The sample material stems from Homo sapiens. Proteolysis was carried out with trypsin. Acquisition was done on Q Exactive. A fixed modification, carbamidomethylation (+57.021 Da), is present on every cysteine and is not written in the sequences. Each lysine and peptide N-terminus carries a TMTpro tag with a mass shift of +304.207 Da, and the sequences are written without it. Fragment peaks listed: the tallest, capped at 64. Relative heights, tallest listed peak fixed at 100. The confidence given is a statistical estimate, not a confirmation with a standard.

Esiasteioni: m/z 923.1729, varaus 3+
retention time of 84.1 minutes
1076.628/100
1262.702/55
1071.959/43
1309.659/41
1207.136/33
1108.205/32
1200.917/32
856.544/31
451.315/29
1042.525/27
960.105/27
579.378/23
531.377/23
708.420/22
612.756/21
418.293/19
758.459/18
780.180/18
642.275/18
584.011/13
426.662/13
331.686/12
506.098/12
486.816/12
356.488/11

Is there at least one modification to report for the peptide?
No, nothing to report.

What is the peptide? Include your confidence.
LLPDIYGWPVATENWEQK (confidence 0.99)

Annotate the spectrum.
y1+	451.315
y2+	579.378
y3+	708.420
y8+	1309.659
b1+	418.293
b2+	531.377
b5+	856.544
b7+	1076.628
b8+	1262.702

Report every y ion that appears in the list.
y1, y2, y3 and y8.

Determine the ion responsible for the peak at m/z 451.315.
The annotation at m/z 451.315 is y1+, which stands for the last residue (K), charge 1+.